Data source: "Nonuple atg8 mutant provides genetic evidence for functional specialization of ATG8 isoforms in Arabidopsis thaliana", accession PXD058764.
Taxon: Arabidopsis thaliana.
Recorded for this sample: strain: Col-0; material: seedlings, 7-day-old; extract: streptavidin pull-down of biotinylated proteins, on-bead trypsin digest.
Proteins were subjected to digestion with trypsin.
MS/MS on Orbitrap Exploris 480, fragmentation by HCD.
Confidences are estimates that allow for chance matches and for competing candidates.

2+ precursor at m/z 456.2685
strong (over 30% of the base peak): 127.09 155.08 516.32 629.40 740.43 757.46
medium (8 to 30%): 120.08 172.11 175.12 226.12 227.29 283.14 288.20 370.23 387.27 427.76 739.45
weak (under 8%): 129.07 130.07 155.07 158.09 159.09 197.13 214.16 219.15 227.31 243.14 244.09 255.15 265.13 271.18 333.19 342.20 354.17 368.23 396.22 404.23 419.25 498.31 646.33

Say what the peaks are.
127.09 is a2+, 155.08 is b2+, 158.09 is y1-NH3+, 175.12 is y1+, 226.12 is internal PQ, 243.14 is internal IE, 255.15 is a3+, 265.13 is b3-H2O+, 271.18 is y2-NH3+, 283.14 is b3+, 288.20 is y2+, 342.20 is internal IEV, 368.23 is a4+, 370.23 is y6-H2O++, 387.27 is y3+, 396.22 is b4+, 419.25 is y7-NH3++, 427.76 is y7++, 498.31 is y4-H2O+, 516.32 is y4+, 629.40 is y5+, 739.45 is y6-H2O+, 740.43 is y6-NH3+, 757.46 is y6+

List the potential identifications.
{"GPQIEVIR": "secure, 99%"}

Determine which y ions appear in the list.
y1, y2, y3, y4, y5, y6 and y7.

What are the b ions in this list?
b2, b3 and b4.

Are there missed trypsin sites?
Missed sites: 0.

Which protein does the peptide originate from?
Phenylalanine ammonia-lyase 4 (PAL4, Q9SS45), residues 352 to 359 (not unique: other genes encoding it, 10).